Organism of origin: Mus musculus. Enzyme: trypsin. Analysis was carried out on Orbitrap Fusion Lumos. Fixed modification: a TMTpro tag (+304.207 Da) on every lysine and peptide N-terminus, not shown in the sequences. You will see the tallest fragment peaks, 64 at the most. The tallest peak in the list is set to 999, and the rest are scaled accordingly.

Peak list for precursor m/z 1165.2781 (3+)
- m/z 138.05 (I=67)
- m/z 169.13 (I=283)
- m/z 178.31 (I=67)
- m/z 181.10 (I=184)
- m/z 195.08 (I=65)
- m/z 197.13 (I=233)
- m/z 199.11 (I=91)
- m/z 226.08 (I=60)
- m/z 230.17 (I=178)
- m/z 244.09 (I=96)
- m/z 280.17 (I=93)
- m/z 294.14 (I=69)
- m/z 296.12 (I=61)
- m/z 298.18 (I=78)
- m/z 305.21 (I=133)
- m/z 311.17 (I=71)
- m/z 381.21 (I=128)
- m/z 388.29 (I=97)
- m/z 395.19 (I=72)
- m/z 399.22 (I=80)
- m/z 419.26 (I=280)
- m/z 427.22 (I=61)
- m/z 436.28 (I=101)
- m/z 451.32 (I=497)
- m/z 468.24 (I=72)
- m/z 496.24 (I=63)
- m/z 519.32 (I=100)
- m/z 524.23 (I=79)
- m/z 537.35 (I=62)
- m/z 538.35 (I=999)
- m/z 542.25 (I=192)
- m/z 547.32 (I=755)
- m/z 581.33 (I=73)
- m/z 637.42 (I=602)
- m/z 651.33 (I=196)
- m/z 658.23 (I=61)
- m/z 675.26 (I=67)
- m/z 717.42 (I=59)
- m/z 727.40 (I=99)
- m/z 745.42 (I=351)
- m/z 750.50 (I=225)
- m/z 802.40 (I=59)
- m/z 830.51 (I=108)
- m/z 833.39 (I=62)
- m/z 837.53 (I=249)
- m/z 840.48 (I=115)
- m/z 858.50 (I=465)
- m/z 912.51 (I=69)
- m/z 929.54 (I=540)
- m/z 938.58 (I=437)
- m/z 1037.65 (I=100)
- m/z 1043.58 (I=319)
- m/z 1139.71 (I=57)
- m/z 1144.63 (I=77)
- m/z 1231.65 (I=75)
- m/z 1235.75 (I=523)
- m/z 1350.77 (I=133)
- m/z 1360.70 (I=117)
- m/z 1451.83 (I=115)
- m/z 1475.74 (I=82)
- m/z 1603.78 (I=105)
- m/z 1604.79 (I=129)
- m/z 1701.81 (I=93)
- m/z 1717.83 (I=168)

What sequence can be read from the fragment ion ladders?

Precursor record: m/z 1165.2781 | charge 3+ | neutral mass 3492.812 Da.

In the y series, reading runs from the C-terminus and begins at water plus a proton (19.018):
y1 451.32: +432.30 = K(+304.21)
y2 538.35: +87.03 = S
y3 637.42: +99.07 = V
y4 750.50: +113.08 = L/I
y5 837.53: +87.03 = S
y6 938.58: +101.05 = T
y7 1037.65: +99.07 = V
y9 1235.75: +198.10 = a gap consistent with P + T
y10 1350.77: +115.02 = D
y11 1451.83: +101.06 = T
MH+ - last y ion: 2041.99 = an unresolved gap

With a proton (1.007) as the starting point, the b ladder from the N-terminus reads:
b1 419.26: +418.25 = N with the terminal +304.21
b2 547.32: +128.06 = Q
b4 745.42: +198.10 = a gap consistent with P + T
b5 858.50: +113.08 = L/I
b6 929.54: +71.04 = A
b7 1043.58: +114.04 = N
b8 1144.63: +101.05 = T
b9 1231.65: +87.02 = S
b10 1360.70: +129.05 = E
b12 1603.78: +243.08 = a gap consistent with D + Q, or E + N
b13 1717.83: +114.05 = N

Between the cleavages of b 1717.83 and y 1451.83, by the precursor mass: 325.17 = an unresolved gap

Putting the steps together: NQ(198.10 Da)LANTSE(243.08 Da)N(325.17 Da)TD(198.10 Da)VTSLVSK. This is not a full sequence. Read L as L or I.

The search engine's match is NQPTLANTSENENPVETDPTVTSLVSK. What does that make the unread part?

198.10: PT, 198.100 by calculation
243.08: NE, 243.086 by calculation
325.17: PVE, 325.164 by calculation
198.10: PT, 198.100 by calculation
Peptide mass: 3492.808 Da (calculated).

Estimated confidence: confident
Labelled peaks:
mz,ion
169.13,int. PV-CO
181.10,int. PT-H2O
197.13,int. PV
199.11,int. PT
226.08,int. EN-H2O
244.09,int. EN
280.17,int. PTV-H2O
298.18,int. PTV
305.21,tag ion
311.17,int. NPV
399.22,int. PTVT
419.26,b1
427.22,int. PVET
451.32,y1
538.35,y2
542.25,int. PVETD
547.32,b2
637.42,y3
717.42,y11-H2O^2
727.40,b4-H2O
745.42,b4
750.50,y4
830.51,a5
837.53,y5
858.50,b5
912.51,b6-NH3
929.54,b6
938.58,y6
1037.65,y7
1043.58,b7
1144.63,b8
1231.65,b9
1235.75,y9
1350.77,y10
1360.70,b10
1451.83,y11
1603.78,b12
1604.79,b12 13C
1717.83,b13